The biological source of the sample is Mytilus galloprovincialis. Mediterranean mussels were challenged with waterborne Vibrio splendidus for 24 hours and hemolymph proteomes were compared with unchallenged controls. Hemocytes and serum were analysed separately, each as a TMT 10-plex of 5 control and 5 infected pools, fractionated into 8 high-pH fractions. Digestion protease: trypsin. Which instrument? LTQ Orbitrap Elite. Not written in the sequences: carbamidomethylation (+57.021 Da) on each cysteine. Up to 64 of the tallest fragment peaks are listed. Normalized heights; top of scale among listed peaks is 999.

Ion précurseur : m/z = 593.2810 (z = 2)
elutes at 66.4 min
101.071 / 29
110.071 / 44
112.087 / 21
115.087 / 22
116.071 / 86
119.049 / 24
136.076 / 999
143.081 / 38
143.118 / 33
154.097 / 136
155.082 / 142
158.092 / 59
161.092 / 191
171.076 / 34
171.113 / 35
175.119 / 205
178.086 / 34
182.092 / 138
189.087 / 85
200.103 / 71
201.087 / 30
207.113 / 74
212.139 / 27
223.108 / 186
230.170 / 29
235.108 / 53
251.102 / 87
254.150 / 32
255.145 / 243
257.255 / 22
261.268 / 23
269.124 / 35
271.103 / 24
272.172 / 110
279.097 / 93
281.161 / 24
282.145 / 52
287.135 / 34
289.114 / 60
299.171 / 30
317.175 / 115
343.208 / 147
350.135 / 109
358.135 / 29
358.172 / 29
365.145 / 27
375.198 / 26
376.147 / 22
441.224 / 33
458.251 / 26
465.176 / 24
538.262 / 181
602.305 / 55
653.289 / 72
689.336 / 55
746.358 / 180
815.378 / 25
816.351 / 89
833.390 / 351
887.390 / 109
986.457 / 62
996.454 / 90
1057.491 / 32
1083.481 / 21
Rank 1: QAVAYDYAER (high, 99%)
Mods: none
Formula: C52H76N14O18
Mass error: +1.0 ppm
Explained intensity: 42%
Bond coverage: 8 of 9
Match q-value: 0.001
Protein: Alpha-mannosidase (MGAL_10B028265, A0A8B6FCA2)
Location: 319-328
Observed mass: 1184.547 Da
Residues whose order the peaks leave open: A8-E9
Explained peaks:
101.071  a1
112.087  R-NH3 immonium
136.076  Y immonium
158.092  y1-NH3
175.119  y1
182.092  b2-H2O
200.103  b2
281.161  b3-H2O
282.145  b3-NH3
287.135  y2-NH3
299.171  b3
350.135  AYD internal
358.172  y3-NH3
375.198  y3
538.262  y4
653.289  y5
816.351  y6
887.390  y7
986.457  y8
1057.491  y9